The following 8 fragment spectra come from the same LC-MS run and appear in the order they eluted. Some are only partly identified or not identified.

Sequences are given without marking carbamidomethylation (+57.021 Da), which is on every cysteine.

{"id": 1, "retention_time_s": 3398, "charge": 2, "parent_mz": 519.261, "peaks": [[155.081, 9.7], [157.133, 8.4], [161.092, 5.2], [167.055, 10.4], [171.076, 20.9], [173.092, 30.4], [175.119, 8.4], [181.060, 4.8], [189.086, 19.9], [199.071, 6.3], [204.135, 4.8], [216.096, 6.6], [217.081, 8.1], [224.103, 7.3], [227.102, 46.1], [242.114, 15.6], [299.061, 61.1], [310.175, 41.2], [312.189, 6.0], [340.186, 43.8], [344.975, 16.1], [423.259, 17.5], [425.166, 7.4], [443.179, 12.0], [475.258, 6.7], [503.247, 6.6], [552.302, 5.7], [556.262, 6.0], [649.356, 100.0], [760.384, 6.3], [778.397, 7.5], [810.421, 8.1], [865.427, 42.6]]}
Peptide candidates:
1) ATSEPEIYK (confident)
Mods: none
Residues the ladder does not order: A1-T2, Y8-K9
Peak identities:
ion	m/z
b2-H2O	155.081
TS-CO internal	161.092
TS-H2O internal	171.076
b2	173.092
TS internal	189.086
SE-H2O internal	199.071
SE internal	217.081
EP internal	227.102
b3-H2O	242.114
y2	310.175
PEI internal	340.186
y3	423.259
SEPE internal	443.179
PEIY internal	503.247
y4	552.302
y5	649.356
y6-H2O	760.384
y6	778.397
y7	865.427

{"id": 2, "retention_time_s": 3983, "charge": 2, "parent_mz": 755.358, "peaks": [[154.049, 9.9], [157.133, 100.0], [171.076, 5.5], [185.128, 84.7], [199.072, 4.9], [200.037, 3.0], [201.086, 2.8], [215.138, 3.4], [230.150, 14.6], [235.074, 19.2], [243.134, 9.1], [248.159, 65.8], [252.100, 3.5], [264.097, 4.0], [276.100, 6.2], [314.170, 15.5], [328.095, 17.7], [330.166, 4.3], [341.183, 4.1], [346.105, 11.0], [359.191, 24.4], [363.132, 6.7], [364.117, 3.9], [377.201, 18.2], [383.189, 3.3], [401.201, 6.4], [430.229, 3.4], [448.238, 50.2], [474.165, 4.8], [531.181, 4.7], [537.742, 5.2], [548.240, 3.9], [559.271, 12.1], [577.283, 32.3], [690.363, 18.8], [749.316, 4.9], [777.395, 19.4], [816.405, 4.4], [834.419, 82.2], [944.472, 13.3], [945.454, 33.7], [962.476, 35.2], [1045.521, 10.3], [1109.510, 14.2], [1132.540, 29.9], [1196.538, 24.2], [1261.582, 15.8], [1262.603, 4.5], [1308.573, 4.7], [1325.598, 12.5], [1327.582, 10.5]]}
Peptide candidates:
1) AIESM[+15.9949]QSSLEAEAK (probable)
Mods: oxidation on M5
Residues the ladder does not order: A1-I2, S7-K14
Peak identities:
ion	m/z
a2	157.133
b2	185.128
EA internal	201.086
IE-CO internal	215.138
SM[+15.9949] internal	235.074
IE internal	243.134
M[+15.9949]Q internal	276.100
b3	314.170
y3-NH3	330.166
ESM[+15.9949]-H2O internal	346.105
SM[+15.9949]Q internal	363.132
ESM[+15.9949] internal	364.117
b4-H2O	383.189
b4	401.201
b5	548.240
y8-H2O	816.405
y8	834.419
y9-H2O	944.472
y9-NH3	945.454
y9	962.476
y10	1109.510
y11-CH4SO	1132.540
y11	1196.538
y12-CH4SO	1261.582

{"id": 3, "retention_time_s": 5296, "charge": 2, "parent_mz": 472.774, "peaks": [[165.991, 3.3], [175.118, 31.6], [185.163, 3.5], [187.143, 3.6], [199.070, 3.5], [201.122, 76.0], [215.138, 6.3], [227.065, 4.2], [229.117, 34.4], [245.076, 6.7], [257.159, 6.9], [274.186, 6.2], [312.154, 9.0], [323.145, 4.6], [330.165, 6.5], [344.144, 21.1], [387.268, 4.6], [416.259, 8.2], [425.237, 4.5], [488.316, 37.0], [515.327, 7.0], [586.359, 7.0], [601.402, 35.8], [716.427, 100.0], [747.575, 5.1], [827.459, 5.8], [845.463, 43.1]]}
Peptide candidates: not identified

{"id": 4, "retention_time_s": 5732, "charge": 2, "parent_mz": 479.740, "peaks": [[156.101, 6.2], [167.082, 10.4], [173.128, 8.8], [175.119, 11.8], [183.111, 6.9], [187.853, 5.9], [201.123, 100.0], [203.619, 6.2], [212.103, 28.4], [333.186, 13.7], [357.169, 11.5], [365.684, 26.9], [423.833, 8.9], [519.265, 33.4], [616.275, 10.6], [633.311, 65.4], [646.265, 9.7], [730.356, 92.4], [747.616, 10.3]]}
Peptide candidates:
1) DIPNWSAR (probable)
Mods: none
Residues the ladder does not order: D1-I2, S6-A7
Peak identities:
ion	m/z
y1	175.119
a2	201.123
PN internal	212.103
y3	333.186
y6-NH3++	357.169
y6++	365.684
y4	519.265
y5-NH3	616.275
y5	633.311
y6	730.356

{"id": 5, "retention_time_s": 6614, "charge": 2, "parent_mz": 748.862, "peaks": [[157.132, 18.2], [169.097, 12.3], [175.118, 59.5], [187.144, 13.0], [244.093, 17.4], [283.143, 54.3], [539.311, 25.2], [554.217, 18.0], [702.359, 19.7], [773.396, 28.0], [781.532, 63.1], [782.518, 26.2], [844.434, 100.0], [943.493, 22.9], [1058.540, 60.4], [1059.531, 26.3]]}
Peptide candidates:
1) FYQDVAAYGHLGR (probable)
Mods: none
Residues the ladder does not order: F1-Q3, G9-G12
Peak identities:
ion	m/z
y1	175.118
a2	283.143
y5	539.311
b4	554.217
y6	702.359
y7	773.396
y8	844.434
y9	943.493
y10	1058.540

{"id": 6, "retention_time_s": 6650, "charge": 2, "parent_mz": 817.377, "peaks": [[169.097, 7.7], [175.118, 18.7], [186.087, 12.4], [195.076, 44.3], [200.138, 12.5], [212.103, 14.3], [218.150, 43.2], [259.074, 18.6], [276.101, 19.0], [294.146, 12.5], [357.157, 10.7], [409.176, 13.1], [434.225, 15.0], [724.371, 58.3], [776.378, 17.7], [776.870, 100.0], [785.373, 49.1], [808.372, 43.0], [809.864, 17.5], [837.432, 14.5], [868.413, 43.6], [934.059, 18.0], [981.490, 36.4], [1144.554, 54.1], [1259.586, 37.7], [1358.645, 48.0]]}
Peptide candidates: not identified

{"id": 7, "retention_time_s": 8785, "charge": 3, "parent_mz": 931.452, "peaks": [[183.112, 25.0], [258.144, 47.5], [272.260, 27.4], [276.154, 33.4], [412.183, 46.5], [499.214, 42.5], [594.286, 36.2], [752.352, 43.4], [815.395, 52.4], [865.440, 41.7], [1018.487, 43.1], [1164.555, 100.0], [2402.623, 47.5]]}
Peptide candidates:
1) [-17.0265]-QVSGGSLNKYFPSSSGGYKLNYAQEK (possible)
Peak identities:
ion	m/z
a2	183.112
y2-H2O	258.144
y2	276.154
b5	412.183
b6	499.214
b7-H2O	594.286
y6	752.352
y7	865.440
b11	1164.555

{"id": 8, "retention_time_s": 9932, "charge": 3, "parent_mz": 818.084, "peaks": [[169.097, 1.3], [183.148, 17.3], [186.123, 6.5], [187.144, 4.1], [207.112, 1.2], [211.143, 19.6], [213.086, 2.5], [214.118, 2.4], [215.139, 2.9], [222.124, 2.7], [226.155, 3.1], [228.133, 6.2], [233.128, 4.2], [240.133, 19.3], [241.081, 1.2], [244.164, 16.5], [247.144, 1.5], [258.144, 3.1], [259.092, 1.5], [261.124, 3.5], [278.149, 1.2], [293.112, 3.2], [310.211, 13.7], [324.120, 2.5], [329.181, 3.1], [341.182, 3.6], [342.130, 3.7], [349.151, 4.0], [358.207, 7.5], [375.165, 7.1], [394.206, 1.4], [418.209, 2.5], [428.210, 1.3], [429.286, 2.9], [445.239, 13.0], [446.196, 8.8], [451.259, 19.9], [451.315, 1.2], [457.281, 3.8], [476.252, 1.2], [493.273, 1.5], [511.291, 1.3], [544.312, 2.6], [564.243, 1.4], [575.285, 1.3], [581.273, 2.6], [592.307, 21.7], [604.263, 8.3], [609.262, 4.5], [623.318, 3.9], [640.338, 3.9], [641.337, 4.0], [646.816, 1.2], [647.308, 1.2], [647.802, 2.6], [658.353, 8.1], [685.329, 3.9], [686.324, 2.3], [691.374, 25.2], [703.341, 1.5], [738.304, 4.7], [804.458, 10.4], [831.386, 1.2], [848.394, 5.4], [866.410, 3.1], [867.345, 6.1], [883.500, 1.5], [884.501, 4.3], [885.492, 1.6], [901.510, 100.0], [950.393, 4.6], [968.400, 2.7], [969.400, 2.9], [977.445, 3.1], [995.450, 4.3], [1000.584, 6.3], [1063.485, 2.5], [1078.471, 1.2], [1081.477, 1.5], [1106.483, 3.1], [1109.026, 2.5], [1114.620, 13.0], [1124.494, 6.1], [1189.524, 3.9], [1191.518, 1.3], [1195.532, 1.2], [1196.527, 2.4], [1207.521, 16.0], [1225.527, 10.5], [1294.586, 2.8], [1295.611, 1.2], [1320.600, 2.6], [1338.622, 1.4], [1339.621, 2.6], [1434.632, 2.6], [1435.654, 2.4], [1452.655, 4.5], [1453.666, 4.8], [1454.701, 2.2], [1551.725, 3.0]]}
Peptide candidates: not identified

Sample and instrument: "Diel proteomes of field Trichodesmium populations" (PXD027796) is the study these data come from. Sample conditions: organism: Trichodesmium; material: colonies of mixed morphology; setting: open ocean surface, subtropical Atlantic; extract: SDS protein extract, tryptic digest. Digestion protease: trypsin. The peptides were measured on Q Exactive HF.